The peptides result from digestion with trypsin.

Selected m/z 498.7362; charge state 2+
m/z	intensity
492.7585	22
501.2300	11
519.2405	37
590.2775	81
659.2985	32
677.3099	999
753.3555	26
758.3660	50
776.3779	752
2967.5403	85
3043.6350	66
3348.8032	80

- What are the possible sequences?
  GYVSAEENK - almost certain

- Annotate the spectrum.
  m/z 501.2300: y4-H2O
m/z 519.2405: y4
m/z 590.2775: y5
m/z 659.2985: y6-H2O
m/z 677.3099: y6
m/z 758.3660: y7-H2O
m/z 776.3779: y7